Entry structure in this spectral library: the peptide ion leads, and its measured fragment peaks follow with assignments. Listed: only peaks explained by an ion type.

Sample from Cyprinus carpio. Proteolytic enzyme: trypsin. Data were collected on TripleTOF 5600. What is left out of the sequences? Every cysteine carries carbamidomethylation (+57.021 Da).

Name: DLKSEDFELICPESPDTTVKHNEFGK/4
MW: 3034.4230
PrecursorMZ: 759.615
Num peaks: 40
120.08 19 imm. F
129.10 26 y1-H2O
133.04 19 imm. C(cam)
201.12 15 a2
213.09 11 int(PD)
227.10 23 int(PE)
296.13 19 int(PES-H2O)
314.13 38 int(PES)
339.21 15 b3-H2O
351.21 16 y3
387.13 26 int(CPE)
480.25 23 y4
573.29 22 b5
594.29 34 y5
688.32 40 b6
713.34 15 y6-H2O
730.36 38 y13++
731.34 45 y6
835.38 31 b7
842.41 19 y7-NH3
843.41 64 y15++
859.46 27 y7
923.42 26 y16++
929.43 19 b16-H2O++
946.40 26 b8-H2O
958.52 15 y8
964.42 100 b8
1042.54 11 y9-NH3
1049.52 19 a9
1059.55 26 y9
1077.51 73 b9
1160.62 24 y10
1162.61 5 a10
1190.58 19 b10
1258.63 16 y11-NH3
1275.62 12 y11
1287.60 7 y22-H2O++
1372.70 27 y12
1441.68 12 y13-H2O
1459.70 11 y13
Certainty: secure, 99%